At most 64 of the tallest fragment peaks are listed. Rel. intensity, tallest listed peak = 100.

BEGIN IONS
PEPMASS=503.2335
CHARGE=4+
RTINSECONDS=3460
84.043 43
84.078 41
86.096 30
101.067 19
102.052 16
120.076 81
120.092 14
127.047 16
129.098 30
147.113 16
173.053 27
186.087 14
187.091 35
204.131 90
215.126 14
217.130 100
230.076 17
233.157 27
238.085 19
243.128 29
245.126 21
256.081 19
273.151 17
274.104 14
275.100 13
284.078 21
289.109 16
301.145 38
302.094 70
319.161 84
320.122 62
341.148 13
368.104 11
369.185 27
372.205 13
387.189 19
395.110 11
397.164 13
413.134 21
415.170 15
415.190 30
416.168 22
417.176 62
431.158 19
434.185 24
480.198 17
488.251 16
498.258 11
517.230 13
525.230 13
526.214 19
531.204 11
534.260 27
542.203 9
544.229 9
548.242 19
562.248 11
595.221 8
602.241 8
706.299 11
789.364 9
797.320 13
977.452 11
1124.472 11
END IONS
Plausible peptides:
1. N[Deamidated]GELFQVPFGDVSANDDGK (confident, 98%)
Calculated monoisotopic mass: 2008.9014 Da | Share of listed intensity explained: 46% | Bonds covered: 12 of 18 | Order not fixed by the main ion series: N1-G2, Q6-V7, F9-V12, S13-A14
Peaks accounted for:
E-H2O immonium	84.043
L/I immonium	86.096
y1	147.113
b2	173.053
y2	204.131
a3	274.104
y3-H2O	301.145
b3	302.094
y3	319.161
internal FGD	320.122
b4-H2O	397.164
b4	415.190
y4-H2O	416.168
internal PFGD	417.176
y4	434.185
y10-H2O^2+	480.198
y5-NH3	531.204
b5-H2O	544.229
y5	548.242
b5	562.248
y6-NH3	602.241
y7	706.299
b7	789.364
y11	1124.472

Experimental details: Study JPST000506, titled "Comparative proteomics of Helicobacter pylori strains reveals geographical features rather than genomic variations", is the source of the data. Sample conditions: organism: Helicobacter pylori. The peptides come from proteins digested with trypsin.